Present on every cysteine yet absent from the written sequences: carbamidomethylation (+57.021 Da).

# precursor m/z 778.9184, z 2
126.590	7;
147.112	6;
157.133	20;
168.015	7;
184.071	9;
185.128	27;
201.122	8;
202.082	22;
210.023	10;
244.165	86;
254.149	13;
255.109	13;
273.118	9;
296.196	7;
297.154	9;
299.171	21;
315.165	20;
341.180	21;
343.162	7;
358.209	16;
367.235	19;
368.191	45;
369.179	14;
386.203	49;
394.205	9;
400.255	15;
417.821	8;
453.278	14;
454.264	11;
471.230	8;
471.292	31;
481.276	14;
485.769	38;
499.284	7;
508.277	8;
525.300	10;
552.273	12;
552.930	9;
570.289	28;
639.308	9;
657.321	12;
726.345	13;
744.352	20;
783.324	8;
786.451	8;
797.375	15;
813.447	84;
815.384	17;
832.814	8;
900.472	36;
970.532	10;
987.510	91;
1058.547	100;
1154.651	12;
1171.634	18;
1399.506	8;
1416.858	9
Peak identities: 147.112 y1 | 244.165 y2 | 400.255 y4 | 471.292 y5 | 813.447 y9 | 900.472 y10 | 987.510 y11 | 1058.547 y12 | 1171.634 y13 | 185.128 b2 | 299.171 b3 | 386.203 b4 | 499.284 b5 | 454.264 y5-NH3 | 368.191 b4-H2O | 369.179 b4-NH3 | 481.276 b5-H2O | 157.133 a2 | 358.209 a4 | 184.071 internal NS-H2O | 201.122 internal SL | 202.082 internal NS | 254.149 internal GVP | 255.109 internal ANS-H2O | 273.118 internal ANS | 297.154 internal NSL-H2O | 315.165 internal NSL | 343.162 internal ASSP
Top hit: LANSLASSPSGTAGVPK [0.99]
Modifications: none
Monoisotopic mass: 1555.8206 Da
Share of listed intensity explained: 69%
Bonds covered: 11 of 16
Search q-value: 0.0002
Neutral mass: 1555.822 Da

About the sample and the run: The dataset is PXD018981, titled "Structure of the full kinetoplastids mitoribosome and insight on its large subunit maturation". Species in the dataset: Leishmania tarentolae and Trypanosoma cruzi cruzi. The proteins were cleaved with trypsin. Which instrument? Q Exactive.